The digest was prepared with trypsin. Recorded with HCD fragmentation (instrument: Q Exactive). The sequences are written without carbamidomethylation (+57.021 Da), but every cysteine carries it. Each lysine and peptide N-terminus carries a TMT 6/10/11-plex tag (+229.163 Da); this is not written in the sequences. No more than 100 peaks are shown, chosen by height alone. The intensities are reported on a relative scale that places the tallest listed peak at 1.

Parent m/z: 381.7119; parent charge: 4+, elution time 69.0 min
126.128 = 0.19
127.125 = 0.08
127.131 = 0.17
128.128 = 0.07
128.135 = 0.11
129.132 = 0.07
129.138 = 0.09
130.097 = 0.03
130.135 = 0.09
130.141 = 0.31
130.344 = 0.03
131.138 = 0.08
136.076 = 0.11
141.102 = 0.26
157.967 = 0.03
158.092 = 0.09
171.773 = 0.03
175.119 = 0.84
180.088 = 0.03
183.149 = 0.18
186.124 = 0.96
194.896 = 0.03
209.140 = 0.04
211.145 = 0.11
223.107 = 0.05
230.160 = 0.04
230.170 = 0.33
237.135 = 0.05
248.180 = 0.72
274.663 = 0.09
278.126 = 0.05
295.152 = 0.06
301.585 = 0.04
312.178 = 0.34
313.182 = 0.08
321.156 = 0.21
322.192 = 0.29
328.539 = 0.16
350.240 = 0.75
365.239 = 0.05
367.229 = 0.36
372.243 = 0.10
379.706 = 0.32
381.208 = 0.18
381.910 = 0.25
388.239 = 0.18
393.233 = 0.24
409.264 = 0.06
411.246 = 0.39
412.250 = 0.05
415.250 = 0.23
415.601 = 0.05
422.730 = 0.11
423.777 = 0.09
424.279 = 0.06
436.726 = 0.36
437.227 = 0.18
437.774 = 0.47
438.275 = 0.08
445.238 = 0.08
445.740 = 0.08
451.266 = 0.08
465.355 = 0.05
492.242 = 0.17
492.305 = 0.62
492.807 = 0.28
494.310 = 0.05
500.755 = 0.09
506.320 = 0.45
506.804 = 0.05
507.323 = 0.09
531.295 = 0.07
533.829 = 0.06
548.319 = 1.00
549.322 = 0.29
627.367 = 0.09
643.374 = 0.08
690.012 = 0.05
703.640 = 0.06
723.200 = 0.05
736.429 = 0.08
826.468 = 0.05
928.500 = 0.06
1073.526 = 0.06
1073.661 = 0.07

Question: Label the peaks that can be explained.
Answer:
126.128: reporter ion
127.125: reporter ion
127.131: reporter ion
128.128: reporter ion
128.135: reporter ion
129.132: reporter ion
129.138: reporter ion
130.135: reporter ion
130.141: reporter ion
131.138: reporter ion
136.076: Y immonium
158.092: y1-17
175.119: y1
230.170: intact tag
295.152: y2-17
312.178: y2
313.182: y2 M+1
322.192: b3^2+
365.239: a1
379.706: b4^2+
393.233: b1
411.246: y3
412.250: y3 M+1
436.726: b5^2+
437.227: b5^2+ M+1
492.242: b6-17^2+
500.755: b6^2+
506.320: b2
507.323: b2 M+1
643.374: b3

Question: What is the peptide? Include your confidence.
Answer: YLHDNQIVHR
Probability: 99%